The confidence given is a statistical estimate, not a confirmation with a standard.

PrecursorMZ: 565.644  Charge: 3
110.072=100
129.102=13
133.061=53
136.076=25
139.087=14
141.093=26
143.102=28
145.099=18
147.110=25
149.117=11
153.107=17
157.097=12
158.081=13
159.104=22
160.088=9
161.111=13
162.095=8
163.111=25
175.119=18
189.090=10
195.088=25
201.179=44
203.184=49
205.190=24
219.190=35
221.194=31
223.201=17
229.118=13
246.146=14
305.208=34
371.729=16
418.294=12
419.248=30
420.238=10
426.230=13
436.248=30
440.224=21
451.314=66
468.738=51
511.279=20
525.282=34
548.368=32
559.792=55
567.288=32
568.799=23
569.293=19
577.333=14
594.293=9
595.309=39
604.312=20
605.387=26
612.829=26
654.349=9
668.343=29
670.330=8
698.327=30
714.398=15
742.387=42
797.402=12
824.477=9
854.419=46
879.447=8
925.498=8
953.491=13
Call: (+304.21)-MMMVGVHGPK(+304.21)
How sure: 0.99
Mods: an iTRAQ 8-plex tag on the N-terminus and an iTRAQ 8-plex tag on K10
Formula: C60[13C]14H127N19[15N]2O17S3
Calculated monoisotopic mass: 1693.9291 Da
Matched intensity: 27%
Bond coverage: 9 of 9
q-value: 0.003
Cleavage: one end was not made by the enzyme
Order not fixed by the main ion series: none
What each peak is: 110.072 imm. H, 371.729 y4²⁺, 436.248 b1, 451.314 y1, 548.368 y2, 567.288 b2, 605.387 y3, 670.330 a3, 698.327 b3, 797.402 b4, 824.477 y5-NH3, 854.419 b5, 953.491 b6

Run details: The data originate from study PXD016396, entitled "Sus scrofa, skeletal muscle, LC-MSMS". Sample origin: Sus scrofa domesticus. The sample: run type: fraction series; strain: Duroc x Landrace x Large White crossbred; material: longissimus dorsi skeletal muscle; multiplexed diets: control (1.31% lysine), lysine deficiency (0.83% lysine), lysine rescue, pooled reference; fraction: 8. The digest was prepared with trypsin. Precursors were fragmented using HCD; instrument: Orbitrap Fusion.